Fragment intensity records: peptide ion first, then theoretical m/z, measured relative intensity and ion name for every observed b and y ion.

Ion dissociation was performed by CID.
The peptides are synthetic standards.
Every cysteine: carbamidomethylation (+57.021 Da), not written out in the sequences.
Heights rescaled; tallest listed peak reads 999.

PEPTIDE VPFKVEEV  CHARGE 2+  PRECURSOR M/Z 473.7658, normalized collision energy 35
197.128	30	b2
247.129	40	y2
376.171	20	y3
415.226	160	b7²⁺
424.232	999	y7²⁺
603.335	20	y5
700.403	40	b6
750.403	150	y6
829.445	70	b7
847.456	80	y7

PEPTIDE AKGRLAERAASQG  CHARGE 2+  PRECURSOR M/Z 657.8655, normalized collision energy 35
200.139	39	b2
204.098	39	y2
291.130	79	y3
362.167	13	y4
413.262	210	b4
433.204	131	y5
441.767	315	b8²⁺
477.286	184	b9²⁺
512.804	171	b10²⁺
526.346	158	b5
529.789	329	y10²⁺
556.320	210	b11²⁺
558.299	355	y11²⁺
589.305	999	y6
597.383	408	b6
620.349	710	b12²⁺
622.347	223	y12²⁺
718.348	184	y7
726.426	618	b7
789.385	421	y8
882.527	26	b8
902.469	762	y9
1024.601	26	b10
1111.633	13	b11

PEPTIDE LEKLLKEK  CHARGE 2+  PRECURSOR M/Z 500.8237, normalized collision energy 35
147.113	46	y1
243.134	379	b2
259.171	46	y4²⁺
276.155	126	y2
299.202	23	b5²⁺
315.713	57	y5²⁺
363.250	11	b6²⁺
371.229	586	b3
379.760	666	y6²⁺
404.250	184	y3
427.771	69	b7²⁺
444.282	241	y7²⁺
484.313	482	b4
517.334	379	y4
597.397	207	b5
630.419	632	y5
725.492	161	b6
758.513	999	y6
854.535	264	b7
887.556	92	y7